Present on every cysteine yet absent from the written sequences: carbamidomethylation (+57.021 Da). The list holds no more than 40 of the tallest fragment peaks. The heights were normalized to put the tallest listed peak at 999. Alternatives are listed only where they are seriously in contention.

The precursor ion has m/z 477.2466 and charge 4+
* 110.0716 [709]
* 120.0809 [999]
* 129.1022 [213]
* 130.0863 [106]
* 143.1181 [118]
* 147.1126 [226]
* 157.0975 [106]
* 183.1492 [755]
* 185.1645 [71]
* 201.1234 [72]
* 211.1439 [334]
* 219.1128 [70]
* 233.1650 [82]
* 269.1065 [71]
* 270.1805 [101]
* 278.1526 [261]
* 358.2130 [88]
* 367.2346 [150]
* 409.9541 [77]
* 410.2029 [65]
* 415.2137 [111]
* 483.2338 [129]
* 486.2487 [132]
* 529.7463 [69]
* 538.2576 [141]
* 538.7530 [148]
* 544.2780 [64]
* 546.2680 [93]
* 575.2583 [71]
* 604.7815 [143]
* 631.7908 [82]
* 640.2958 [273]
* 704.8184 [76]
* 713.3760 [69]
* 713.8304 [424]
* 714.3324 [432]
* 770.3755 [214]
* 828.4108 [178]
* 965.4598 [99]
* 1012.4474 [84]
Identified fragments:
immonium H	110.0716
immonium F	120.0809
a2	129.1022
y1-17	130.0863
y1	147.1126
b2	157.0975
int. IP-28	183.1492
int. IP	211.1439
int. FA	219.1128
int. HM	269.1065
b3	270.1805
y2	278.1526
int. PLF	358.2130
b4	367.2346
y14(4+)	409.9541
y14(4+) iso1	410.2029
y3	415.2137
y8(2+)	483.2338
y4	486.2487
y9-18(2+)	538.2576
y9-17(2+)	538.7530
int. PLFAD	544.2780
y14(3+)	546.2680
y10(2+)	604.7815
y11-17(2+)	631.7908
y11(2+)	640.2958
y12-18(2+)	704.8184
y6	713.3760
y12(2+)	713.8304
y12(2+) iso1	714.3324
y13(2+)	770.3755
y7	828.4108
y8	965.4598
Suggested sequence: VGIPLFADQHDNIAHMK
Chance of being right: 99%
Modified residues: none | Formula: C85H132N24O24S | Monoisotopic mass: 1904.9567 Da | Precursor mass error: +0.3 ppm | Share of listed intensity explained: 93% | Bond coverage: 13 of 16 | Observed mass: 1904.957 Da | Order not shown by the fragments: V1-G2, D8-Q9, N12-I13

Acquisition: The sample was sourced from Homo sapiens. Sample details: method: Q Exactive, LC-MS/MS. These are HCD spectra.